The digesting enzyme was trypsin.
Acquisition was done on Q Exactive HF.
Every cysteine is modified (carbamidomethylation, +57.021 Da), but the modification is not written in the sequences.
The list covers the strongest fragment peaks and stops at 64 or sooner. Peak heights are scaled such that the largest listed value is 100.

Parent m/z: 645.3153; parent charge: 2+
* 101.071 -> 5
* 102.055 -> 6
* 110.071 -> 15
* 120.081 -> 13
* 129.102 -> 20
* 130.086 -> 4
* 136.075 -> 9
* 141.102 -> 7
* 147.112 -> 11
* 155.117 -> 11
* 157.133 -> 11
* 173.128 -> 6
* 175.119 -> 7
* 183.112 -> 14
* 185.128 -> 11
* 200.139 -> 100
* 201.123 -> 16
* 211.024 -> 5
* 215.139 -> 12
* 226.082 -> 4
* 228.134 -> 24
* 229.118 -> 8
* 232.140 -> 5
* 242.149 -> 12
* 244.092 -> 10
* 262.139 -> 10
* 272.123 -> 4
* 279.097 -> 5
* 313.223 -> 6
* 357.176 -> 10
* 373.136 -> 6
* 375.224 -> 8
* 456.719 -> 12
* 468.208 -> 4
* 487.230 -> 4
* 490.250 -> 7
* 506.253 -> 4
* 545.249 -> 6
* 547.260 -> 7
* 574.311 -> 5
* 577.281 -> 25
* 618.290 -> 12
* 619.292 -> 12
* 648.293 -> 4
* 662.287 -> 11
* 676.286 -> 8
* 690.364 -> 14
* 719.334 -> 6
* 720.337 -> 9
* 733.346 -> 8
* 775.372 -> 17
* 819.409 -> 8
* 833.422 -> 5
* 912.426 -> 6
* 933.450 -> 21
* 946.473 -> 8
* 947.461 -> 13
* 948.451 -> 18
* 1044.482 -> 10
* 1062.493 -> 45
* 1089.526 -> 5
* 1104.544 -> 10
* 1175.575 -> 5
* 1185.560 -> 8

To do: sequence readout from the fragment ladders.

Precursor at m/z 645.3153 and 2+, hence neutral mass 1288.616 Da.

y series | from C-terminus | start H2O + H+ (19.018):
y1 147.112: +128.094 = K
y2 262.139: +115.027 = D
y3 375.224: +113.085 = L/I
y4 490.250: +115.026 = D
y5 577.281: +87.031 = S
y6 690.364: +113.083 = L/I
y7 819.409: +129.045 = E
y8 933.450: +114.041 = N
y9 1062.493: +129.043 = E
y10 1175.575: +113.082 = L/I
Last y ion to whole peptide (MH+): 114.05 = N

In the b series, reading runs from the N-terminus and begins at a proton (1.007):
b2 228.134: +227.127 = a gap consistent with A + R, or L/I + N, or Q + V
b3 357.176: +129.042 = E

The matching peptide is NIENEISDIDK; 1288.615 Da is its calculated mass. Note that the steps do not separate L from I.

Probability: 99%
Fragment ions:
immonium E 102.055
y1-H2O 129.102
y1-NH3 130.086
y1 147.112
int. IS-CO 173.128
int. IS-H2O 183.112
a2 200.139
int. IS 201.123
int. EN-H2O 226.082
b2 228.134
int. DI 229.118
int. EN 244.092
y2 262.139
b3 357.176
int. ENE 373.136
y3 375.224
y4 490.250
y5 577.281
y6 690.364
y7 819.409
y8 933.450
y9-H2O 1044.482
y9 1062.493
y10 1175.575
Likely also present: YDVHIDWEGR [z=2] - y1 175.119, y2 232.140, b2 279.097, y4 547.260, y5 662.287, y6 775.372, y7 912.426